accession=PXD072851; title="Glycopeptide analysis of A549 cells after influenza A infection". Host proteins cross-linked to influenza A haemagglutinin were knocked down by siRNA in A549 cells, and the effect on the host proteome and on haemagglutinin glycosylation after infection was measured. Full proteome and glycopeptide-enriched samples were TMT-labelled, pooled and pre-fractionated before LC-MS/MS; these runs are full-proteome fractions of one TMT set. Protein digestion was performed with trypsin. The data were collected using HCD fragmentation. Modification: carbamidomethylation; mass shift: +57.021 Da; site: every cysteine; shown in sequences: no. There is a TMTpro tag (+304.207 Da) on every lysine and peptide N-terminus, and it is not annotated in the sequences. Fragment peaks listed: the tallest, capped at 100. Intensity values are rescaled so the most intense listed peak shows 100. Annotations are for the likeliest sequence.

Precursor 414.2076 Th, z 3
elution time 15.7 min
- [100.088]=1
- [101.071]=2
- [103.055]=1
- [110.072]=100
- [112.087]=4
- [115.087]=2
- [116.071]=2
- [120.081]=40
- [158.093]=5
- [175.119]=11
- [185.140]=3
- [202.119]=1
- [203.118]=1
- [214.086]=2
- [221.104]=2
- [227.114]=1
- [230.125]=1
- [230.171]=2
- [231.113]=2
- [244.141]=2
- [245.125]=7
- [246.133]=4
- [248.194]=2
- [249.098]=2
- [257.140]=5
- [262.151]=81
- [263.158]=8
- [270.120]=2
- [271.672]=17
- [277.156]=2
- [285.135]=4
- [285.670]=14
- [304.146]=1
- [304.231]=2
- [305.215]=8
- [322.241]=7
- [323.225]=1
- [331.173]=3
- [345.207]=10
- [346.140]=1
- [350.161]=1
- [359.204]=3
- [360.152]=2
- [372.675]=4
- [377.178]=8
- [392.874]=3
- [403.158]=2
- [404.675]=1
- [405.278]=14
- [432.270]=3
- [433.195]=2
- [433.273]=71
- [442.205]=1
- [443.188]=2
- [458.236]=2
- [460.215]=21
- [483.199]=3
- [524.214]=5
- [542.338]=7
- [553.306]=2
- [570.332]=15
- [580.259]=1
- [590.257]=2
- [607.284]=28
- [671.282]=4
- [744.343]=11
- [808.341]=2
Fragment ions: 175.119 y1 | 262.151 y2 | 377.178 y3 | 524.214 y4 | 671.282 y5 | 808.341 y6 | 404.675 y6^2+ | 270.120 y6^3+ | 433.273 b1 | 570.332 b2 | 285.670 b2^2+ | 359.204 b3^2+ | 158.093 y1-NH3 | 244.141 y2-H2O | 245.125 y2-NH3 | 360.152 y3-NH3 | 460.215 y4-CH4SO | 607.284 y5-CH4SO | 744.343 y6-CH4SO | 372.675 y6-CH4SO^2+ | 553.306 b2-NH3 | 277.156 b2-NH3^2+ | 405.278 a1 | 542.338 a2 | 392.874 precursor-CH4SO^3+ | 257.140 int HF-CO | 285.135 int HF | 101.071 immonium Q | 110.072 immonium H | 112.087 immonium R-NH3 | 120.081 immonium F | 305.215 cleaved tag
First choice: QHFM[Oxidation]DSR - very strong
Mods: oxidation on M4
Formula: C46[13C]7H82N14[15N]2O16S
Error: +1.5 ppm
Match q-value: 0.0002
Protein's organism: Homo sapiens
Residues the ladder does not order: none